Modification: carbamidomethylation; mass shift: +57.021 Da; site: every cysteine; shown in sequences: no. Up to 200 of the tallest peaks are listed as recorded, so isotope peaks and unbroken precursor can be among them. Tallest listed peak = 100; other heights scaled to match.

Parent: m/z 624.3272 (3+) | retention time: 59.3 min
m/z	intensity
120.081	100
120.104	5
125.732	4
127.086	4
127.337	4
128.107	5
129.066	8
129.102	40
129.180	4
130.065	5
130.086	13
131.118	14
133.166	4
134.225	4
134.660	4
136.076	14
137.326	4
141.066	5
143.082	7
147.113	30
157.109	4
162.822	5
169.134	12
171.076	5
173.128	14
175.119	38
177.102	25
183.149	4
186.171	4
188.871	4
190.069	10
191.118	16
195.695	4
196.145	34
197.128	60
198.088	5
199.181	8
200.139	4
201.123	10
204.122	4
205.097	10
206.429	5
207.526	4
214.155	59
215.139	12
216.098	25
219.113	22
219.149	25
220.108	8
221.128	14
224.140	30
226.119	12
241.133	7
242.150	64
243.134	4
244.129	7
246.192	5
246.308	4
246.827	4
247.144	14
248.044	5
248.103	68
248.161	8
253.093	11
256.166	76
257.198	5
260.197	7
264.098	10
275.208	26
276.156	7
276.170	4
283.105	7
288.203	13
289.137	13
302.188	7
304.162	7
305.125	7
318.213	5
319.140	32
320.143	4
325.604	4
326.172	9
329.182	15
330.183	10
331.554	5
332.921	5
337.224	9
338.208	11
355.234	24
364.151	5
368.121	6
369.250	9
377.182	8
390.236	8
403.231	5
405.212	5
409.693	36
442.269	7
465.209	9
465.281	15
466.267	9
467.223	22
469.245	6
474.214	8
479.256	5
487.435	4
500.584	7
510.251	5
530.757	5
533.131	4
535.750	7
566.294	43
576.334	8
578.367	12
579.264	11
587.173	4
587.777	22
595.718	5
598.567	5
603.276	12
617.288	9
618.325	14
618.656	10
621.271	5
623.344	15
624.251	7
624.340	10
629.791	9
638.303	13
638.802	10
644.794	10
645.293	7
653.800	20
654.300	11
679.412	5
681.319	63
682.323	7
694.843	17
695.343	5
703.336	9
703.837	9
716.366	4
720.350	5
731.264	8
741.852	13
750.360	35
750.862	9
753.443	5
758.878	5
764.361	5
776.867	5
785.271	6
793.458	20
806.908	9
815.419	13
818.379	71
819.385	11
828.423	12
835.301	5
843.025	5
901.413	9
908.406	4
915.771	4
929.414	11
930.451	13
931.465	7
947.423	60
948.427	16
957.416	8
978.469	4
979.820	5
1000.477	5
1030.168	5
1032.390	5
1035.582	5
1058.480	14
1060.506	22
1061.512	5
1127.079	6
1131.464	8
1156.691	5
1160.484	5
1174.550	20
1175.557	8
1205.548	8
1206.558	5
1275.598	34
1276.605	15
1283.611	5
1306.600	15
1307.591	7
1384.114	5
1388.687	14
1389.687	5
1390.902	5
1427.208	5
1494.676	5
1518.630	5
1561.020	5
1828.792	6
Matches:
1. QLLQLTNLEHDVYER (high)
Molecular formula: C82H131N23O27
Monoisotopic mass: 1869.9585 Da
Mass error: +0.7 ppm
Intensity explained: 45%
Protein: Histone deacetylase complex subunit SAP130 (SAP130, Q9H0E3)
Protein positions: 954-968
Measured neutral mass: 1869.960 Da
Order not shown by the fragments: Q1-L2
Annotated peaks:
818.379,y(6)+
242.150,b(2)+
681.319,y(5)+
197.128,internal-LT-H2O
947.423,y(7)+
214.155,a(2)+
566.294,y(4)+
175.119,y(1)+
409.693,y(6)++
750.360,y(12)-NH3++
1275.598,y(10)+
224.140,b(2)-H2O+
216.098,internal-TN
355.234,b(3)+
467.223,y(3)+
1060.506,y(8)+
587.777,y(9)++
1174.550,y(9)+
793.458,b(7)-H2O+
694.843,y(11)++
948.427,y(7)+ iso1
465.281,b(4)-H2O+
1276.605,y(10)+ iso1
329.182,internal-LTN
1388.687,y(11)+
136.076,Imm-Y
618.325,prec-H2O+++
638.303,y(10)++
815.419,y(13)++
215.139,internal-LT
578.367,b(5)-H2O+
338.208,b(3)-NH3+
929.414,y(7)-H2O+
253.093,internal-HD
819.385,y(6)+ iso1
579.264,y(9)-NH3++
618.656,prec-H2O+++ iso1
638.802,y(10)++ iso1
806.908,y(13)-NH3++
750.862,y(12)-NH3++ iso1
337.224,b(3)-H2O+
629.791,y(10)-NH3++
465.209,y(7)-H2O++
466.267,b(4)-NH3+
474.214,y(7)++
1175.557,y(9)+ iso1
682.323,y(5)+ iso1
304.162,y(2)+
442.269,internal-LTNL
1061.512,y(8)+ iso1
1035.582,b(9)-H2O+
758.878,y(12)++
1389.687,y(11)+ iso1
198.088,internal-TN-H2O
530.757,y(8)++
695.343,y(11)++ iso1
679.412,b(6)-H2O+
243.134,internal-LE
157.109,y(1)-H2O+

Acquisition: Sampled organism(s): Homo sapiens. Recorded for this sample: clinical group: histologically normal; time: adult; material: CD4+ T cells; extract: basic reversed-phase peptide fractionation; method: basic reversed-phase fractionation, LTQ Orbitrap Elite; fraction: 12. Dissociation method: HCD.